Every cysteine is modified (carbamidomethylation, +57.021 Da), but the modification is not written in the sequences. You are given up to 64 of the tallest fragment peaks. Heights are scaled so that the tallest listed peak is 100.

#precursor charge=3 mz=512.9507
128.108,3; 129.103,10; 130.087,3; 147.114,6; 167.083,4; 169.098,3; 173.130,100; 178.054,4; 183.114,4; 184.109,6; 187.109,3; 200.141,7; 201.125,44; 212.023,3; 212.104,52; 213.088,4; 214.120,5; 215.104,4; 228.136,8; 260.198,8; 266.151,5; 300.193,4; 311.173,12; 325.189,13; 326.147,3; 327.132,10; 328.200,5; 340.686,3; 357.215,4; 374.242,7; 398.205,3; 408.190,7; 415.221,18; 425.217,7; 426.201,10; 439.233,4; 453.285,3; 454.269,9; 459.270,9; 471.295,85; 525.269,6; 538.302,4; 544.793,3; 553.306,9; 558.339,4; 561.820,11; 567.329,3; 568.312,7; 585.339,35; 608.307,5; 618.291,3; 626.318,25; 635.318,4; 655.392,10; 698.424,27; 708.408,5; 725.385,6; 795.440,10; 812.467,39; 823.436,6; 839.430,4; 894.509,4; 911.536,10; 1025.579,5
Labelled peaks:
mz,ion
147.114,y_1
260.198,y_2
374.242,y_3
471.295,y_4
585.339,y_5
698.424,y_6
812.467,y_7
911.536,y_8
1025.579,y_9
561.820,y_10++
201.125,b_2
300.193,b_3
415.221,b_4
626.318,b_6
725.385,b_7
839.430,b_8
129.103,y_1-H2O
130.087,y_1-NH3
357.215,y_3-NH3
453.285,y_4-H2O
454.269,y_4-NH3
568.312,y_5-NH3
795.440,y_7-NH3
894.509,y_8-NH3
553.306,y_10-NH3++
183.114,b_2-H2O
608.307,b_6-H2O
173.130,a_2
184.109,int(PN-CO)
187.109,int(VD-CO)
200.141,int(NL-CO)
212.104,int(PN)
213.088,int(DP)
214.120,int(NV)
215.104,int(VD)
228.136,int(NL)
311.173,int(PNV)
325.189,int(LNP)
326.147,int(NPN)
327.132,int(DPN)
425.217,int(PNVN)
426.201,int(VDPN)
439.233,int(NLNP)
538.302,int(PNVNL)
Rank 1: TVVDPNVNLNPNLK
ID confidence: 0.99
Lower-ranked matches: -
Formula: C67H113N19O22; Precursor error: -0.3 ppm; Cleavages seen: 12 of 13; Protein: S-layer protein (KsCSTR_09970, A0A6G7GLF5); Measured neutral mass: 1535.830 Da; Stretches of unproven order: T1-V2

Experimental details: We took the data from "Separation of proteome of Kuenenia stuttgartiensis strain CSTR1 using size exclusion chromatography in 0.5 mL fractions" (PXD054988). Origin (species): Candidatus Kuenenia stuttgartensis. Experimental condition: run type: fraction series; strain: CSTR1; material: cell extract; extract: size exclusion fraction F4 (0.5 mL); fraction: F4. Enzyme: trypsin. Recorded with HCD fragmentation (instrument: Orbitrap Fusion).